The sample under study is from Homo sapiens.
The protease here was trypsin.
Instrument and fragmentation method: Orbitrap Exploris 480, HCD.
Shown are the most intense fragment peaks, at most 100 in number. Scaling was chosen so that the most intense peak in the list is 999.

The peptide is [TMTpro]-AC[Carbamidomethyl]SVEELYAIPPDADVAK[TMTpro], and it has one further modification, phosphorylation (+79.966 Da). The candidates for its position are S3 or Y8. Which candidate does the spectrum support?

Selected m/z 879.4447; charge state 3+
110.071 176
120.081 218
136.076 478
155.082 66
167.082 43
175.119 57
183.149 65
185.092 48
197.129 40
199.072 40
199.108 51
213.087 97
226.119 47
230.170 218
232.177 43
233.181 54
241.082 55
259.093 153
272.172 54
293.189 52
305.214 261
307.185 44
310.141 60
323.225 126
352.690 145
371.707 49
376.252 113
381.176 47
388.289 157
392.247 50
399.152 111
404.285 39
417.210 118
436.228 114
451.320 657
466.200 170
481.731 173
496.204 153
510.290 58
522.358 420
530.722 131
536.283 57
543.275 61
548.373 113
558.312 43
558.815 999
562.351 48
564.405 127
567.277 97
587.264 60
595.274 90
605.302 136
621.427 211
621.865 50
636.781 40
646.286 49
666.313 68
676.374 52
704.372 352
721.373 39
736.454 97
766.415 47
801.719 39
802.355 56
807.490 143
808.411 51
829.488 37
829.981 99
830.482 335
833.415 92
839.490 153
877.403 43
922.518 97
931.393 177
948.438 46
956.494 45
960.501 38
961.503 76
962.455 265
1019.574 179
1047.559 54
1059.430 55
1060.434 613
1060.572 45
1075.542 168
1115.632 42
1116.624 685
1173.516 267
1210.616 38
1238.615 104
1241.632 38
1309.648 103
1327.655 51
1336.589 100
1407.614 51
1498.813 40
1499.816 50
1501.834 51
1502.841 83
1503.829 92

Supporting ion data: b5 at 931.393, b6 at 1060.434 and b7 at 1173.516. Fit: S3, not Y8. The modified residue is S3: [TMTpro]-AC[Carbamidomethyl]S[Phospho]VEELYAIPPDADVAK[TMTpro].

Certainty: confident
Peaks accounted for: 136.08 immonium Y, 185.09 int(PD-28), 213.09 int(PD), 241.08 int(EE-18), 259.09 int(EE), 305.21 intact tag, 310.14 int(PPD), 376.25 b1, 381.18 int(PPDA), 399.15 int(PDAD), 451.32 y1, 496.20 int(PPDAD), 510.29 y7^2+, 522.36 y2, 536.28 b2, 558.82 y8^2+, 595.27 int(PPDADV), 605.30 b3-98, 621.43 y3, 704.37 b4-98, 736.45 y4, 802.36 b4, 807.49 y5, 833.42 b5-98, 922.52 y6, 931.39 b5, 962.46 b6-98, 1019.57 y7, 1060.43 b6, 1075.54 b7-98, 1116.62 y8, 1173.52 b7, 1238.62 b8-98, 1309.65 b9-98, 1336.59 b8, 1407.61 b9